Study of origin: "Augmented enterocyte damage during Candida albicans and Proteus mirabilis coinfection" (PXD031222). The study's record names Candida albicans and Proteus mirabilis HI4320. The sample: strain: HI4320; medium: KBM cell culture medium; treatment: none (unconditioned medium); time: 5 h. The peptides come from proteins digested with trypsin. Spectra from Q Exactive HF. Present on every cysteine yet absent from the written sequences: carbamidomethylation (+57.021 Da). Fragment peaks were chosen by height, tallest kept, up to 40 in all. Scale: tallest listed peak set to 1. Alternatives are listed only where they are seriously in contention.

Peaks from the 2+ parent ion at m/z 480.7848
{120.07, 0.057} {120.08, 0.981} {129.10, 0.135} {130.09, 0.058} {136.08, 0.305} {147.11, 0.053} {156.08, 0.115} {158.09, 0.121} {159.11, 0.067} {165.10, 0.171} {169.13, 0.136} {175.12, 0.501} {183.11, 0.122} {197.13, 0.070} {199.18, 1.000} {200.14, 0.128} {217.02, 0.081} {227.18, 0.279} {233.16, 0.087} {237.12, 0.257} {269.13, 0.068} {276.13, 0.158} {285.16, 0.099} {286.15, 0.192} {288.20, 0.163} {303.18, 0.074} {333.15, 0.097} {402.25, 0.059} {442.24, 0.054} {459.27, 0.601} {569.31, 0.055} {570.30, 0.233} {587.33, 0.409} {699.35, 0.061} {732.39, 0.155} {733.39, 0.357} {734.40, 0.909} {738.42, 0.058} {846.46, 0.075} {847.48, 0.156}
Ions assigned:
y1 +R	175.12
y2 +Q	303.18
y3 +V	402.25
y4 +G	459.27
y5 +Q	587.33
y6 +F	734.40
y7 +L	847.48
b2 +LL	227.18
y1-NH3	158.09
y2-NH3	286.15
y4-NH3	442.24
y5-NH3	570.30
a2	199.18
int FQ	276.13
int QGV	285.16
int FQG	333.15
Imm-F	120.08
Best candidate: LLFQGVQR (confidence 99%)
Elemental formula: C44H73N13O11 | Share of listed intensity explained: 68% | Cleavages seen: 7 of 7 | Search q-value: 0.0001 | Measured neutral mass: 959.555 Da | Order not shown by the fragments: none